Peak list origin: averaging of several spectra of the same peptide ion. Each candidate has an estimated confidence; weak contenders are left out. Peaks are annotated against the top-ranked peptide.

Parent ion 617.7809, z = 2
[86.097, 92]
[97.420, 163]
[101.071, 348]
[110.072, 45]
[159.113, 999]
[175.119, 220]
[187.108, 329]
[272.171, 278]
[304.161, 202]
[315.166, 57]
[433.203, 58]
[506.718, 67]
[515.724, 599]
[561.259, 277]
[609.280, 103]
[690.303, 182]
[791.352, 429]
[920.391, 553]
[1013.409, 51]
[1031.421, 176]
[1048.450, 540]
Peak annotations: 101.07 is imm Q | 159.11 is a2 | 175.12 is y1 | 187.11 is b2 | 304.16 is y2 | 315.17 is b3 | 433.20 is y3 | 515.72 is y8-H2O++ | 561.26 is y4 | 690.30 is y5 | 791.35 is y6 | 920.39 is y7 | 1031.42 is y8-NH3 | 1048.45 is y8
Suggested sequence: SVQETEQEER
Conf.: 0.99
PTMs: none
Calculated monoisotopic mass: 1233.5473 Da
Share of listed intensity explained: 86%
Bond coverage: 8 of 9
Protein match: Ribonuclease E (rne, P21513)
Order not fixed by the main ion series: S1-V2

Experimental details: The sample under study is from Escherichia coli. The spectra were recorded with HCD fragmentation.